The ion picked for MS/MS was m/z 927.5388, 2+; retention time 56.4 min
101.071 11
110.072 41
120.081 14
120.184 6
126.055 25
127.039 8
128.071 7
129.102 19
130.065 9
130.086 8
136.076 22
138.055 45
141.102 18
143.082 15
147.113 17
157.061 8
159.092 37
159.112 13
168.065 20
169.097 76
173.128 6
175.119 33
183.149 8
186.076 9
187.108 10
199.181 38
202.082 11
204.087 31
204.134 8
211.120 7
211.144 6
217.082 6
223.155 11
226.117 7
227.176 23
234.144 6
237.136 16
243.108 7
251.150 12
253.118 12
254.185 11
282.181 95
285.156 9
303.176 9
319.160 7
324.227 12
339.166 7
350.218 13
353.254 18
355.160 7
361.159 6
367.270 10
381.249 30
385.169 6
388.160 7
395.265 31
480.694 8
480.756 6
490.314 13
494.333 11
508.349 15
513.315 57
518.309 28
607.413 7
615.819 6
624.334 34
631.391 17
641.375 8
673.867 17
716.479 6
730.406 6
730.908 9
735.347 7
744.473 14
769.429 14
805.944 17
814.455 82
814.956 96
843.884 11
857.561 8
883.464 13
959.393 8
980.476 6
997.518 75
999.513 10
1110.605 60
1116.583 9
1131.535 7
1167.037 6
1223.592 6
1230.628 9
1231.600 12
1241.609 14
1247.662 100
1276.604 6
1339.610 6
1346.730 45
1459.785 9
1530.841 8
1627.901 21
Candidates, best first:
1. ILPAIVHINNQQPLQR (prob. 99%)
Modifications: none
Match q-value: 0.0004
Peak assignments:
175.119 y1
303.176 y2
513.315 y4
641.375 y5
769.429 y6
883.464 y7
997.518 y8
1110.605 y9
1247.662 y10
624.334 y10(2+)
1346.730 y11
673.867 y11(2+)
730.406 y12(2+)
1530.841 y13
1627.901 y14
814.455 y14(2+)
227.176 b2
324.227 b3
395.265 b4
508.349 b5
607.413 b6
744.473 b7
857.561 b8
1230.628 y10-NH3
615.819 y10-NH3(2+)
805.944 y14-NH3(2+)
199.181 a2
367.270 a4
716.479 a7
141.102 int(PA-CO)
169.097 int(PA)
183.149 int(LP-CO)
211.144 int(LP)
223.155 int(HI-CO)
226.117 int(QP)
237.136 int(VH)
243.108 int(NQ)
251.150 int(HI)
282.181 int(LPA)
350.218 int(IVH)
381.249 int(PAIV)
518.309 int(PAIVH)
631.391 int(PAIVHI)
101.071 Q immonium
110.072 H immonium
730.908 y12(2+) isotope
814.956 y14(2+) isotope

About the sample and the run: The biological source of the sample is Drosophila melanogaster. The sample was digested using trypsin. The measurements used Q Exactive as the mass spectrometer and HCD for fragmentation.